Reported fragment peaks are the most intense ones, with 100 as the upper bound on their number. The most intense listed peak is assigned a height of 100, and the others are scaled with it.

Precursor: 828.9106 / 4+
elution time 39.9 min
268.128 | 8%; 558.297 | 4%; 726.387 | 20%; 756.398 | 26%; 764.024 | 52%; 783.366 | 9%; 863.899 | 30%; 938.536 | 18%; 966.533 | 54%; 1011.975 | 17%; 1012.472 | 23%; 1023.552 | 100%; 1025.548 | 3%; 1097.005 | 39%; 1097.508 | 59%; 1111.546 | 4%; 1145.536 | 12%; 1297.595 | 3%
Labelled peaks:
268.13: int GPP[Oxidation]
558.30: y6
726.39: y8
756.40: b8
764.02: y26³⁺
863.90: y19²⁺
938.54: a10
966.53: b10
1011.98: y23²⁺
1012.47: y23²⁺ isotope
1023.55: b11
1097.01: y25²⁺
1097.51: y25²⁺ isotope
1145.54: y26²⁺
Shortlist: {"DGVRGLTGPIGPP[Oxidation]GPAGAP[Oxidation]GDKGESGP[Oxidation]SGPAGPTGAR": 0.30}

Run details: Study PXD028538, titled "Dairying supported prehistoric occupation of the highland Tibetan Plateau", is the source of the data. The sample originates from Homo sapiens. The sample: extract: SP3 protein extraction, tryptic peptides. Proteins were cut into peptides with trypsin. The mass spectrometer used for acquisition was Q Exactive.